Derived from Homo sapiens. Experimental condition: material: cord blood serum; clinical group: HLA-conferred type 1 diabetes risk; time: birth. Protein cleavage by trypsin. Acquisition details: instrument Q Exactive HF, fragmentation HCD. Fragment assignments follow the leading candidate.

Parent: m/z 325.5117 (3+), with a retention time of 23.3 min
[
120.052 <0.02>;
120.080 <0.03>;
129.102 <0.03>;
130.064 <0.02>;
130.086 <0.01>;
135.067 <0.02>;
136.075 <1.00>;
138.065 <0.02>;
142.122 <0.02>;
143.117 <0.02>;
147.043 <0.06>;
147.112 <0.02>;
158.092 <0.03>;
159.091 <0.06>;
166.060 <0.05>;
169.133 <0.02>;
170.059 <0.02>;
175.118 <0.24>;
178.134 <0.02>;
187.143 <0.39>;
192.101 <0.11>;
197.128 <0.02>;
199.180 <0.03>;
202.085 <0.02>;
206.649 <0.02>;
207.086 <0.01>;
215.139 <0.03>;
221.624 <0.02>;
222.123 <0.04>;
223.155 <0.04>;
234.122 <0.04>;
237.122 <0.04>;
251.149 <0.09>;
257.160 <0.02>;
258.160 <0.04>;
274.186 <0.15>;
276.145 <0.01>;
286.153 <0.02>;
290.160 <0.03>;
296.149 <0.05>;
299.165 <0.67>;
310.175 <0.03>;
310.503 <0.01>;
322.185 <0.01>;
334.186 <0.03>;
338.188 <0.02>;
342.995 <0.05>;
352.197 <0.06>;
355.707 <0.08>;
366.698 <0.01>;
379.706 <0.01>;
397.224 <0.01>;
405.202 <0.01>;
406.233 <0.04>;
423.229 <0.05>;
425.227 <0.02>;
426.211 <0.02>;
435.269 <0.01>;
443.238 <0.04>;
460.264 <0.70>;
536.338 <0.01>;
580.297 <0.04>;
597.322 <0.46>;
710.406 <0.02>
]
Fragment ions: y1 (175.12), y2 (274.19), y3 (460.26), y4 (597.32), y4++ (299.17), y5 (710.41), y5++ (355.71), y6++ (406.23), y1-NH3 (158.09), y2-NH3 (257.16), y3-NH3 (443.24), y3-NH3++ (222.12), y4-NH3 (580.30), y6-H2O++ (397.22), a2 (237.12), int TI-CO (187.14), int TI-H2O (197.13), int TI (215.14), int IH-CO (223.16), int IH (251.15), int WV-CO (258.16), int WV (286.15), int TIH-H2O (334.19), int TIH (352.20), Y immonium (136.08), W immonium (159.09)
Call: YTIHWVR (0.99)
Explained intensity: 82% | Protein match: Immunoglobulin gamma-1 heavy chain (P0DOX5) | Measured neutral mass: 973.513 Da | Residues whose order the peaks leave open: none